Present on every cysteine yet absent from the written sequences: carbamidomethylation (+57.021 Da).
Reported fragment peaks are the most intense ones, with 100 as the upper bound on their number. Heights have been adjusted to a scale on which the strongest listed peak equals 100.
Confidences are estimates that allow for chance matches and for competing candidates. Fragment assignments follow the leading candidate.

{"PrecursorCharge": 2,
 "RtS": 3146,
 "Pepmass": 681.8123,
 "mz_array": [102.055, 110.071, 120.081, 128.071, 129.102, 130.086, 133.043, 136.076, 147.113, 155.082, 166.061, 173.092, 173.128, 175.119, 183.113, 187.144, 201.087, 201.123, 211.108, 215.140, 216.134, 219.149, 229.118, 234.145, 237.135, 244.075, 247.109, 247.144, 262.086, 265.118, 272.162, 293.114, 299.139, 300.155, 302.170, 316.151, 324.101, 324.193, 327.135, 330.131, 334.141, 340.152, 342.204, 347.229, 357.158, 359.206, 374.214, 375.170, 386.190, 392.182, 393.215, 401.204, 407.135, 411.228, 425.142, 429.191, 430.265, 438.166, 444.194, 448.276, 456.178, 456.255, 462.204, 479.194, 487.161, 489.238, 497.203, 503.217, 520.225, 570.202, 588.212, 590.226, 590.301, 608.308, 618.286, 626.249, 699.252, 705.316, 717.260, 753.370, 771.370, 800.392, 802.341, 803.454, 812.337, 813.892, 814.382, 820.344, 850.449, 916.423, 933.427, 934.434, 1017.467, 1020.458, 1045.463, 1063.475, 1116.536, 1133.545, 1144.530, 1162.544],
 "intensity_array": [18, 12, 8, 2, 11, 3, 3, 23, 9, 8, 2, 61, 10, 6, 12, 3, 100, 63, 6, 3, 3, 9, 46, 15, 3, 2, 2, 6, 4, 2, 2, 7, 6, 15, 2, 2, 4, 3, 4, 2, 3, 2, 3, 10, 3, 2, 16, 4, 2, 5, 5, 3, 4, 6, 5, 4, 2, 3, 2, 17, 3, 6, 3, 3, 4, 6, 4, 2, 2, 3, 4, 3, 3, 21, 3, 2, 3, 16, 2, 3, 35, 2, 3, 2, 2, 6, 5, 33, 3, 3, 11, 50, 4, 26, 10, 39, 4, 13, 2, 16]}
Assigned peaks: 147.113 y1 +K; 234.145 y2 +S; 347.229 y3 +L; 448.276 y4 +T; 608.308 y5 +C; 771.370 y6 +Y; 386.190 y6 2+; 934.434 y7 +Y; 1063.475 y8 +E; 1162.544 y9 +V; 201.087 b2 +AE; 300.155 b3 +V; 129.102 y1-H2O; 130.086 y1-NH3; 216.134 y2-H2O; 430.265 y4-H2O; 590.301 y5-H2O; 916.423 y7-H2O; 1045.463 y8-H2O; 1144.530 y9-H2O; 173.092 a2; 272.162 a3; 173.128 internal LS-CO; 183.113 internal LS-H2O; 187.144 internal TL-CO; 201.123 internal LS; 211.108 internal EV-H2O; 215.140 internal TL; 229.118 internal EV; 244.075 internal CT-H2O; 262.086 internal CT; 265.118 internal EY-CO; 293.114 internal EY; 299.139 internal YY-CO; 302.170 internal TLS; 324.101 internal YC; 327.135 internal YY; 357.158 internal CTL-H2O; 375.170 internal CTL; 392.182 internal VEY; 438.166 internal EYY-H2O; 456.178 internal EYY; 462.204 internal CTLS; 487.161 internal YYC; 588.212 internal YYCT; 102.055 E immonium; 133.043 C(cam) immonium; 136.076 Y immonium
Potential peptides:
- AEVEYYCTLSK (firm, 99%)
Mods: only the fixed ones | Molecular formula: C60H91N13O21S | Calculated mass: 1361.6173 Da | Mass error: -5.3 ppm

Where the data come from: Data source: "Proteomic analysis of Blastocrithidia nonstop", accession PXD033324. The sample: organism: Blastocrithidia nonstop; strain: p57; material: cells; extract: tryptic peptides (FASP). Enzyme used for proteolysis: trypsin. Note that the data were acquired on LTQ Orbitrap Elite with HCD fragmentation.